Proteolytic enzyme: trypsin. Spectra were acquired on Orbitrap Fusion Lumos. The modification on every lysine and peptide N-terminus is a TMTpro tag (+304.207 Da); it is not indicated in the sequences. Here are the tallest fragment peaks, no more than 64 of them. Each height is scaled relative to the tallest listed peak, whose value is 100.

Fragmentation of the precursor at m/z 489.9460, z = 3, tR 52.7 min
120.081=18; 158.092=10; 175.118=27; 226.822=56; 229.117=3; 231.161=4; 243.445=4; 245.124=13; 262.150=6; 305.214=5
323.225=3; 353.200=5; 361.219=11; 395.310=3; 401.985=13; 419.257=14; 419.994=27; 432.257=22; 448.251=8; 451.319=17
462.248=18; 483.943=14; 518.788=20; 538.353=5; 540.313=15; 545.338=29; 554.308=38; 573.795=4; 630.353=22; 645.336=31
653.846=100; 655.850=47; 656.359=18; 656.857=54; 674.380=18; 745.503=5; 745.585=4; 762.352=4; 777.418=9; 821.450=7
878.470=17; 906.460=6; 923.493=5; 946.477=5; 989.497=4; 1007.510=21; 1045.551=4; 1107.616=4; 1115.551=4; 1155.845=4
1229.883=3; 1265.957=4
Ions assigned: y1 +R = 175.12 | y2 +S = 262.15 | y3 +V = 361.22 | y4 +A = 432.26 | y5 +L = 545.34 | y6 +E = 674.38 | y7 +F = 821.45 | y8 +G = 878.47 | y9 +E = 1007.51 | b1²⁺ +R = 231.16 | b5 = 923.49 | b5²⁺ = 462.25 | b6²⁺ +L = 518.79 | b7 +A = 1107.62 | b7²⁺ = 554.31 | y1-NH3 = 158.09 | y2-NH3 = 245.12 | y9-H2O = 989.50 | b3-NH3 = 630.35 | b4-NH3 = 777.42 | b5-NH3 = 906.46 | precursor-H2O³⁺ = 483.94 | imm F = 120.08 | intact tag = 305.21
Shortlist:
#1 REGFELAVSR (prob. 99%)
Formula: C58[13C]7H107N17[15N]2O19 | Calculated monoisotopic mass: 1466.8166 Da | Error: -0.3 ppm | Cleavages seen: 9 of 9 | Observed mass: 1466.816 Da | Stretches of unproven order: none